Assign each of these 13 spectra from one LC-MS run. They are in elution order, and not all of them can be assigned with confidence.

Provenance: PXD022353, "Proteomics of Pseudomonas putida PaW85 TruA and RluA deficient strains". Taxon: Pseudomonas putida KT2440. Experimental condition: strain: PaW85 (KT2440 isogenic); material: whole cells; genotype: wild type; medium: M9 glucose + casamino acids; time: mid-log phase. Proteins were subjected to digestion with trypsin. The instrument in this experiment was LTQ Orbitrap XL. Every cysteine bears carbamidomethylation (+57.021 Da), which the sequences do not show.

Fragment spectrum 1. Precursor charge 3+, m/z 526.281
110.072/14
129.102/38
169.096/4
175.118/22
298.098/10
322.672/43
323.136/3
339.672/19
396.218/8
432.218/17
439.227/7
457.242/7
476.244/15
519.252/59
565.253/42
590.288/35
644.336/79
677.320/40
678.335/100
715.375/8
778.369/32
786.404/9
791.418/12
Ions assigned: 678.34 (b6) | 644.34 (y7) | 322.67 (y7++) | 565.25 (b5) | 129.10 (y1-H2O) | 339.67 (b6++) | 476.24 (y5) | 110.07 (imm(H)) | 791.42 (b7) | 298.10 (b2) | 786.40 (y9) | 715.38 (y8) | 396.22 (b7++) | 169.10 (int. PA)
Peptide call: HCPAVLIAAPASGQGK - high, 90%
Explained intensity: 64%
Taxon: Pseudomonas putida
Observed mass: 1575.821 Da

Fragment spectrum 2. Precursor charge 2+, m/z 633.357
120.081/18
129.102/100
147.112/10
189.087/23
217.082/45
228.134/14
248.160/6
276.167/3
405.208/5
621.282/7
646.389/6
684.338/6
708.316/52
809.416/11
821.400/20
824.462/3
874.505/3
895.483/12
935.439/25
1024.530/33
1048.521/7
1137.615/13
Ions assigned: 129.10 (y1-H2O) | 1024.53 (y9) | 1137.62 (y10) | 895.48 (y8) | 147.11 (y1) | 248.16 (y2) | 824.46 (y7)
Peptide call: KLEAYIQTATK - very high, 99%
Explained intensity: 42%
Taxon: Pseudomonas putida
Observed mass: 1264.699 Da

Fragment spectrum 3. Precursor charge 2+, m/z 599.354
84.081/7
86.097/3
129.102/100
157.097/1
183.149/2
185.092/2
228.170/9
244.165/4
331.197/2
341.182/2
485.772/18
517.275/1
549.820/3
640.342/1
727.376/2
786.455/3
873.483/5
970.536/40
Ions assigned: 129.10 (y1-H2O) | 970.54 (y9) | 485.77 (y9++) | 228.17 (b2) | 84.08 (imm(K-NH3)) | 873.48 (y8) | 244.17 (y2) | 786.46 (y7) | 86.10 (imm(L/I)) | 549.82 (y10++) | 331.20 (y3) | 341.18 (int. PSGV) | 185.09 (int. PS) | 517.28 (y4) | 640.34 (int. PSGVLW) | 157.10 (int. GV)
Peptide call: VKPSGVLWSPK - very high, 99%
Explained intensity: 98%
Taxon: Pseudomonas putida
Observed mass: 1196.693 Da

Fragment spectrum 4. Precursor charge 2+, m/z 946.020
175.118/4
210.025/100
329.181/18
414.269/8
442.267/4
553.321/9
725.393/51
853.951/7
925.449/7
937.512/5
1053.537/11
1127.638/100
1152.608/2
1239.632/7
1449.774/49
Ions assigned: 725.39 (y12++) | 1449.77 (y12) | 329.18 (b4) | 1053.54 (y8) | 553.32 (y4) | 414.27 (a5) | 1239.63 (y10) | 853.95 (y15++) | 925.45 (y7) | 937.51 (precursor-NH3++) | 175.12 (y1) | 442.27 (b5) | 1152.61 (y9)
Peptide call: IASGLPLSVKQEDIQHR - very high, 99%
Explained intensity: 48%
Taxon: Pseudomonas putida
Observed mass: 1890.025 Da

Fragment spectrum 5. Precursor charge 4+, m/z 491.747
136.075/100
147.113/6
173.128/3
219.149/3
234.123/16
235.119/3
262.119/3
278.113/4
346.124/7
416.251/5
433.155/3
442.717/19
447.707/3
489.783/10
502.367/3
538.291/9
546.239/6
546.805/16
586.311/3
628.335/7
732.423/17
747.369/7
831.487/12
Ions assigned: 136.08 (imm(Y)) | 732.42 (y6) | 234.12 (int. NF-CO) | 546.81 (y9++) | 831.49 (y7) | 489.78 (y8++) | 538.29 (y9-NH3++) | 628.34 (y10++) | 346.12 (int. TED) | 147.11 (y1) | 546.24 (b5) | 416.25 (y7++) | 278.11 (int. YN) | 262.12 (int. NF) | 173.13 (a2) | 502.37 (y4) | 433.16 (int. STED)
Peptide call: LSTEDYYNFVDDKKVK - very high, 99%
Explained intensity: 85%
Taxon: Pseudomonas putida
Observed mass: 1962.959 Da

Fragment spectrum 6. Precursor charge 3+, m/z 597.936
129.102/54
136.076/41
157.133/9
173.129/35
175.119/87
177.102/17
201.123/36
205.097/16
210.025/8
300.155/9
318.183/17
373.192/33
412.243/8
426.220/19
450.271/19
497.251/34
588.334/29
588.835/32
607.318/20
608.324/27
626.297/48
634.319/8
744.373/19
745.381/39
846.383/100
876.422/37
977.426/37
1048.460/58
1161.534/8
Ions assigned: 846.38 (y8) | 175.12 (y1) | 1048.46 (y10) | 626.30 (y6) | 136.08 (imm(Y)) | 977.43 (y9) | 497.25 (y5) | 373.19 (int. IAMG) | 426.22 (y4) | 205.10 (y4-NH3++) | 300.16 (int. DAI) | 1161.53 (y11)
Peptide call: NGCDAIIAMGYEAGGHR - very high, 99%
Explained intensity: 54%
Taxon: Pseudomonas putida
Observed mass: 1790.786 Da

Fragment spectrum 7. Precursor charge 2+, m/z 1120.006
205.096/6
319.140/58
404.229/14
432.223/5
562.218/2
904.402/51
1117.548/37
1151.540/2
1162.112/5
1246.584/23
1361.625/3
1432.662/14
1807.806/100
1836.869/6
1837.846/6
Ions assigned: 1807.81 (y16) | 319.14 (b3) | 904.40 (y16++) | 1117.55 (y10) | 1246.58 (y11) | 404.23 (a4) | 1432.66 (y13) | 205.10 (b2) | 432.22 (b4) | 1361.63 (y12) | 562.22 (int. PDYAD)
Peptide call: GFNIPDYADEPATAEEKESR - high, 90%
Explained intensity: 94%
Taxon: Pseudomonas putida
Observed mass: 2237.997 Da

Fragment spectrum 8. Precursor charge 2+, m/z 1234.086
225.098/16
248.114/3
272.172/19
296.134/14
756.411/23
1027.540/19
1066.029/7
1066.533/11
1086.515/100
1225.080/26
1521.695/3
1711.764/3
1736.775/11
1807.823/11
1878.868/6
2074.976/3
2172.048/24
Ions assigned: 1086.52 (y20++) | 1225.08 (precursor-H2O++) | 2172.05 (y20) | 756.41 (y6) | 1027.54 (y9) | 272.17 (y2) | 225.10 (b2) | 296.13 (b3) | 1736.78 (y15) | 1807.82 (y16) | 1878.87 (y17) | 2074.98 (y19) | 1711.76 (b17) | 1521.70 (y13)
Peptide call: HSAPPVAASQYSEDGVDWQAVPR - high, 90%
Explained intensity: 93%
Taxon: Pseudomonas putida
Observed mass: 2466.157 Da

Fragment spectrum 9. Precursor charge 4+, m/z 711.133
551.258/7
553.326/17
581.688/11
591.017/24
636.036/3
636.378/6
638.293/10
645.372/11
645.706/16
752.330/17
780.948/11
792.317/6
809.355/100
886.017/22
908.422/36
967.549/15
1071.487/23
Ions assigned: 809.36 (y8) | 908.42 (y9) | 591.02 (b18+++) | 1071.49 (y10) | 886.02 (b18++) | 752.33 (y7) | 553.33 (b17+++) | 645.71 (b19+++ 13C) | 967.55 (b19++) | 645.37 (b19+++) | 780.95 (b16++) | 638.29 (y6) | 551.26 (y5) | 792.32 (y8-NH3)
Peptide call: VTIHGVGLHGLKPPPGPLYVGNSGTSMR - low, 45% or VTIHGVGLHGLKPPPGPIYVGNSGTSMR - low, 45%
Leucine and isoleucine cannot be told apart here.
Observed mass: 2840.503 Da

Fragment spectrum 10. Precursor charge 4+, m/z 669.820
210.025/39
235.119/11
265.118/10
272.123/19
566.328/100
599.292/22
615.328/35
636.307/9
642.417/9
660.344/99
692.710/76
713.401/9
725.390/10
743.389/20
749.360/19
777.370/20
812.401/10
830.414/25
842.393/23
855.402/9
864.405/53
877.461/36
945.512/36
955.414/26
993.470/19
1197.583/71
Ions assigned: 1197.58 (y11) | 864.41 (y8) | 615.33 (b5) | 830.41 (b8) | 842.39 (y14++) | 599.29 (y11++) | 743.39 (b7) | 777.37 (y7) | 993.47 (b9) | 749.36 (y13++) | 812.40 (b8-H2O)
Peptide call: FRVPDAGSYWYHPHVSSSEELGR - high, 90%
Explained intensity: 39%
Taxon: Pseudomonas putida
Observed mass: 2675.251 Da

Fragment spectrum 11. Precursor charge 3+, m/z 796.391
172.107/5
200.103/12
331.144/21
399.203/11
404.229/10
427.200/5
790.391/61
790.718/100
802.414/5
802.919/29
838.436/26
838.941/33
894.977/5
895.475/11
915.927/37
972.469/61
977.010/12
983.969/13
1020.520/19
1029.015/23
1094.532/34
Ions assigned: 790.72 (precursor-NH3+++) | 790.39 (precursor-H2O+++) | 972.47 (y15++) | 915.93 (y14++) | 1094.53 (y17++) | 1029.02 (y16++) | 331.14 (b3) | 983.97 (b16-NH3++) | 200.10 (b2) | 404.23 (y3) | 172.11 (a2) | 427.20 (b4-NH3)
Peptide call: QAMIIEQHYQRPMDIEWAK - high, 90%
Explained intensity: 72%
Taxon: Pseudomonas putida
Observed mass: 2386.151 Da

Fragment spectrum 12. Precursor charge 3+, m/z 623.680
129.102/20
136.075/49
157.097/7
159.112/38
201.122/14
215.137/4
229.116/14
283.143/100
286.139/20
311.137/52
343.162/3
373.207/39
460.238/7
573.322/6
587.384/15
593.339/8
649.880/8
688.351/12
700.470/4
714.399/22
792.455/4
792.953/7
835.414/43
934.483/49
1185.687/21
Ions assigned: 714.40 (y13++) | 1185.69 (y11) | 286.14 (b3) | 129.10 (y1-H2O) | 587.38 (y5) | 649.88 (y12++) | 593.34 (y11++) | 792.95 (y15++ 13C) | 700.47 (y6) | 792.46 (y15++) | 343.16 (b4)
Peptide call: GDLGVEIGDAELIAIQKK - high, 90%
Explained intensity: 23%
Taxon: Pseudomonas putida
Observed mass: 1868.018 Da
Looks chimeric with: FYVFDLSPEK, 2+, precursor 622.81. Ions: 311.14 (b2) | 373.21 (y3) | 460.24 (y4) | 573.32 (y5) | 688.35 (y6) | 835.41 (y7) | 934.48 (y8)

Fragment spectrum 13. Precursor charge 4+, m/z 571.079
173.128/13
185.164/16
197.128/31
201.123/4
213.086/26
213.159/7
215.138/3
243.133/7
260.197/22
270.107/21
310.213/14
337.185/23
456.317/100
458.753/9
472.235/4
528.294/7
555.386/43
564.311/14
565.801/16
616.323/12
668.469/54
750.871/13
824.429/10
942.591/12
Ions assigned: 456.32 (y4) | 668.47 (y6) | 555.39 (y5) | 197.13 (int. VP) | 213.09 (int. PD) | 260.20 (y2) | 270.11 (int. PDG) | 185.16 (int. LV-CO) | 565.80 (b10++) | 310.21 (int. LVP) | 750.87 (b14++) | 616.32 (b11++) | 458.75 (b8++) | 213.16 (int. LV) | 528.29 (b4)
Peptide call: KYVHIGFAVDTPDGLLVPVIK - high, 90%
Explained intensity: 81%
Taxon: Pseudomonas putida
Observed mass: 2280.287 Da